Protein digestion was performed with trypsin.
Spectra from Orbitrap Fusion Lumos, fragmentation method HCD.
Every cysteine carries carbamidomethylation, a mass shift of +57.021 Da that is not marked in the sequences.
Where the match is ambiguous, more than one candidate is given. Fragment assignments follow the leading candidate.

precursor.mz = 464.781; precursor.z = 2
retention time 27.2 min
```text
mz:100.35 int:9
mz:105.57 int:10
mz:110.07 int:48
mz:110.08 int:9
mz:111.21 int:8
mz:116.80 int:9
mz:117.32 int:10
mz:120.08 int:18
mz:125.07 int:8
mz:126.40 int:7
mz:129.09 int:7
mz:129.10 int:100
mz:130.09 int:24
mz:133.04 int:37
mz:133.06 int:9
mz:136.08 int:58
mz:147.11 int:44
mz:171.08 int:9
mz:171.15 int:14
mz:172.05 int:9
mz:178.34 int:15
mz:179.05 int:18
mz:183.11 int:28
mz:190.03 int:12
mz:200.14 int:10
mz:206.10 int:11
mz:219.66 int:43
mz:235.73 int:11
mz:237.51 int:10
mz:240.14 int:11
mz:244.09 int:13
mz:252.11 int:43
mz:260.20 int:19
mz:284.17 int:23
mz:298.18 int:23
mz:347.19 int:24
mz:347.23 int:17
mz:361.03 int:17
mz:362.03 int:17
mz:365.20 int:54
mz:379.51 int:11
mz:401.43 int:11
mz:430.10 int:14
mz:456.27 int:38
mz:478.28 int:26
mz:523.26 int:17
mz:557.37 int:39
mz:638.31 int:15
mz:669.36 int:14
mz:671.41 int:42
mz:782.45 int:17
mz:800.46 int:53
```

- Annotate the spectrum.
  147.11  y1
260.20  y2
347.23  y3
557.37  y5
671.41  y6
800.46  y7
669.36  b6
782.45  b7
129.10  y1-18
130.09  y1-17
240.14  b2-18
456.27  parent-17^2+
298.18  int(PLS)

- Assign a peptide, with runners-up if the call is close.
  KENPLSLK
Match probability: 99%